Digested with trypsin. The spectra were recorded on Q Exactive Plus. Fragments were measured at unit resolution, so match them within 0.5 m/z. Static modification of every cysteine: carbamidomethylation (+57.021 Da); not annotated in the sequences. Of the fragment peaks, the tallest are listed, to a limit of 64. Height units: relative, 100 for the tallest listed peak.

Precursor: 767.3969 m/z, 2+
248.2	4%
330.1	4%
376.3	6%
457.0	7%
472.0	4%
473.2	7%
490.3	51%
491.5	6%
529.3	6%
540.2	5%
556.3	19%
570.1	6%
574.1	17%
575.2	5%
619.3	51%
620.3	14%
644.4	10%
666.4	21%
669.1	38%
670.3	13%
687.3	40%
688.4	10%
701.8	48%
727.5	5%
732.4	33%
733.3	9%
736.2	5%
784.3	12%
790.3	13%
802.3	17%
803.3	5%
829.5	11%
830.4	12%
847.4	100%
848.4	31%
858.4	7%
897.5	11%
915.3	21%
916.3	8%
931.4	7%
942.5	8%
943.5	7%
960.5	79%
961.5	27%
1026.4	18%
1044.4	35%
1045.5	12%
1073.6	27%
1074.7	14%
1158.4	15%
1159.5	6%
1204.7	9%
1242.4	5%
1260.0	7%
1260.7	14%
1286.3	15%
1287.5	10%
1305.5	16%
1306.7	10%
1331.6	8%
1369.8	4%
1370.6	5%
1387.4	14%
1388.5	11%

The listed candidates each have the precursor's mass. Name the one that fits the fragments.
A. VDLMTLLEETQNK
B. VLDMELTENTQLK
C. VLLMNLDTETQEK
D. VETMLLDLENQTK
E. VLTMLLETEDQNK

Select D (VETMLLDLENQTK).

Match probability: 0.99
Matched peaks: 248.2 (y2) | 376.3 (y3) | 490.3 (y4) | 619.3 (y5) | 732.4 (y6) | 847.4 (y7) | 960.5 (y8) | 1073.6 (y9) | 1204.7 (y10) | 1305.5 (y11) | 330.1 (b3) | 574.1 (b5) | 687.3 (b6) | 802.3 (b7) | 915.3 (b8) | 1044.4 (b9) | 1158.4 (b10) | 1387.4 (b12) | 473.2 (y4-NH3) | 942.5 (y8-H2O) | 644.4 (y11-H2O^2) | 556.3 (b5-H2O) | 784.3 (b7-H2O) | 897.5 (b8-H2O) | 1026.4 (b9-H2O) | 1369.8 (b12-H2O) | 1370.6 (b12-NH3) | 491.5 (y4 isotope) | 575.2 (b5 isotope) | 620.3 (y5 isotope) | 688.4 (b6 isotope) | 733.3 (y6 isotope) | 803.3 (b7 isotope) | 848.4 (y7 isotope) | 916.3 (b8 isotope) | 961.5 (y8 isotope) | 1045.5 (b9 isotope) | 1074.7 (y9 isotope) | 1159.5 (b10 isotope) | 1388.5 (b12 isotope)